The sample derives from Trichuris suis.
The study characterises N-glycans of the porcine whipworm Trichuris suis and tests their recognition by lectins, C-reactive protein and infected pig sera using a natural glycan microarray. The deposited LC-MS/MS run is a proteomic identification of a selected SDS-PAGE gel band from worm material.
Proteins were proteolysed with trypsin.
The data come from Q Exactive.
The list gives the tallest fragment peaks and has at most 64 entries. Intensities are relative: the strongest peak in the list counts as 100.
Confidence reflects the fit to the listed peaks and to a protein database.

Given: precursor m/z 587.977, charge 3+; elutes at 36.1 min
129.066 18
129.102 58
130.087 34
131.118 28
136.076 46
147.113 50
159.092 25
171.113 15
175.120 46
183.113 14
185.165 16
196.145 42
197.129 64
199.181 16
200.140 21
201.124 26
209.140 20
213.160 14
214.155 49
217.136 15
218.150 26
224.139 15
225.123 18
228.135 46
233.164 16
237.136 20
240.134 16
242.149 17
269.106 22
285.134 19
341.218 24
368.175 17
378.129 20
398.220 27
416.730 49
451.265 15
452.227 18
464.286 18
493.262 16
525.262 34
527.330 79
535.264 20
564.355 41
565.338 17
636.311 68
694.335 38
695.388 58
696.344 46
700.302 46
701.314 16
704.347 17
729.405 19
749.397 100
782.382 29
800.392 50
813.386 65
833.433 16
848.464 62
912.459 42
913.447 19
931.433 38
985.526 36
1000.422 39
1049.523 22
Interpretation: QLLNLMHVITM(ox)YNR
Chance of being right: 99%
Modified residues: oxidation on M11 | Matched intensity: 47% | Backbone bonds with an ion: 8 of 13 | Precursor neutral mass: 1760.909 Da
Peaks accounted for: 136.076 -> imm(Y), 175.120 -> y1, 214.155 -> a2, 224.139 -> b2-H2O, 225.123 -> b2-NH3, 242.149 -> b2, 341.218 -> internal-LLN, 368.175 -> internal-MHV, 416.730 -> b7-H2O^2, 451.265 -> b4-H2O, 452.227 -> y3, 493.262 -> y8-CH4SO^2, 525.262 -> y8^2, 535.264 -> y4-CH4SO, 564.355 -> b5-H2O, 565.338 -> b5-NH3, 636.311 -> y5-CH4SO, 695.388 -> b6-H2O, 700.302 -> y5, 704.347 -> y11^2, 749.397 -> y6-CH4SO, 813.386 -> y6, 833.433 -> b7-NH3, 848.464 -> y7-CH4SO, 912.459 -> y7, 985.526 -> y8-CH4SO, 1049.523 -> y8